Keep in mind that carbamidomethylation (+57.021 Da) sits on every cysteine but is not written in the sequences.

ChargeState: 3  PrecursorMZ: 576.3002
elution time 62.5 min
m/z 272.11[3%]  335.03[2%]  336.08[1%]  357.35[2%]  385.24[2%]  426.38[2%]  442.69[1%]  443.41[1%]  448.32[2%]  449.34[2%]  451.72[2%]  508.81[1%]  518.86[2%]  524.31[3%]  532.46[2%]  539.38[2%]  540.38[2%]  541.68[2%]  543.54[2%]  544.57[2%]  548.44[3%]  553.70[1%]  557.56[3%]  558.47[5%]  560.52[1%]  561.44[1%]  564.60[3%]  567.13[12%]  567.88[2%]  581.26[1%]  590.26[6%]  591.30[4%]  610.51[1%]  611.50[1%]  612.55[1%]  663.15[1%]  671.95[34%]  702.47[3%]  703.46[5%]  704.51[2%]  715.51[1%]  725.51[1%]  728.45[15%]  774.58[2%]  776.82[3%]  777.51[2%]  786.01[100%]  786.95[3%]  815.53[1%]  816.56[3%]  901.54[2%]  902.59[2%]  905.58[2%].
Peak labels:
y6: 816.56
y10^2+: 671.95
y11^2+: 728.45
y12^2+: 786.01
b3: 272.11
b5: 548.44
a4: 357.35
Top candidate: GVDIYYISDR(+10)DK(+8)EK(+8), probability 0.99
Modifications: a heavy SILAC label on R10, a heavy SILAC label on K12 and a heavy SILAC label on K14; Molecular formula: C57[13C]18H117N11[15N]8O26; Theoretical neutral mass: 1725.8784 Da; Mass error: +0.2 ppm; Bond coverage: 5 of 13; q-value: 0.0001; From protein: 5'-nucleotidase, lipoprotein e(P4) family protein (NWMN_0249, A0A0H3K5Z1); Protein's organism: Staphylococcus aureus; Precursor neutral mass: 1725.879 Da

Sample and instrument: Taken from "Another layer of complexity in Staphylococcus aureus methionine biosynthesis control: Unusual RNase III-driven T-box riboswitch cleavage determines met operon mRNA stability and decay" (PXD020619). This sample is of Staphylococcus aureus subsp. aureus str. Newman origin. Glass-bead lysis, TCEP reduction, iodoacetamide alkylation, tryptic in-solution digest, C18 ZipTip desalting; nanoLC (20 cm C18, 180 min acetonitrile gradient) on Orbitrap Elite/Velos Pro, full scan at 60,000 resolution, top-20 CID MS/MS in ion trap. Enzyme: trypsin. The experiment used CID for fragmentation. The fragment scans are low resolution (about ±0.5 m/z).